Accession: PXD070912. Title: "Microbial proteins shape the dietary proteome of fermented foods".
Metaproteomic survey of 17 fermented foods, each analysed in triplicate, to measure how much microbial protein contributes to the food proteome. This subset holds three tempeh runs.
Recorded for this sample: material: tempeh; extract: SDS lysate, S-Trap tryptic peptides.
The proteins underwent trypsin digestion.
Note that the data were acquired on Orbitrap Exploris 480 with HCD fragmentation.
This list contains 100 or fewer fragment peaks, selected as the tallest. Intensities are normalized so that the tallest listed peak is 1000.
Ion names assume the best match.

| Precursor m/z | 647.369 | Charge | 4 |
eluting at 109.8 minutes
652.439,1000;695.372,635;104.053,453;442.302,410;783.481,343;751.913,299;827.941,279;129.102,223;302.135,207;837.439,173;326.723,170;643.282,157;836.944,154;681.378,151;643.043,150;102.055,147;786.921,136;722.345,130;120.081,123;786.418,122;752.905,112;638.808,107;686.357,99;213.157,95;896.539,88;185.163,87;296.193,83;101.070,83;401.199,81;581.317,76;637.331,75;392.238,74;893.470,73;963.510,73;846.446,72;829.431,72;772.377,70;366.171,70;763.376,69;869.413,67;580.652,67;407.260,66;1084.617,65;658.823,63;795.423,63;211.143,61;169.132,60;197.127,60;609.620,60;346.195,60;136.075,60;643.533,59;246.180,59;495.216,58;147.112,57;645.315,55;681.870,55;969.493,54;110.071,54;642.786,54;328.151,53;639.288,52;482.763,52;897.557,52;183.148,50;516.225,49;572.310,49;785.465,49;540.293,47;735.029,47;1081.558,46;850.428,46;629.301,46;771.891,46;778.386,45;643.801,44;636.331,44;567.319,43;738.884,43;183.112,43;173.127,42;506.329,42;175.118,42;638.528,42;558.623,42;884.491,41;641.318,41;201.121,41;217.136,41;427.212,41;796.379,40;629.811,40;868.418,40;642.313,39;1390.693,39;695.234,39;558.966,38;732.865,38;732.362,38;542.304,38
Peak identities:
y1	147.112
y2	246.180
y3++	173.127
y4	442.302
y6	652.439
y6++	326.723
y7	783.481
y7++	392.238
b3	366.171
b4	495.216
b7	722.345
b8	850.428
b9	963.510
b11++	581.317
b13++	695.372
b14++	751.913
b15++	795.423
y1-H2O	129.102
b11-H2O++	572.310
b12-NH3++	637.331
b13-H2O++	686.357
b15-H2O++	786.418
b15-NH3++	786.921
b16-H2O++	836.944
b16-NH3++	837.439
a2	201.121
internal PV-CO	169.132
internal LP-CO	183.148
internal PV	197.127
internal LP	211.143
internal PTE	328.151
internal PLPVV	506.329
immonium E	102.055
immonium M	104.053
immonium H	110.071
Plausible peptides:
1. DLHEGGIKLPTEVISTIMPLPVVK: 0.99
Molecular formula: C118H200N28O34S
Calculated monoisotopic mass: 2585.4502 Da
Explained intensity: 56%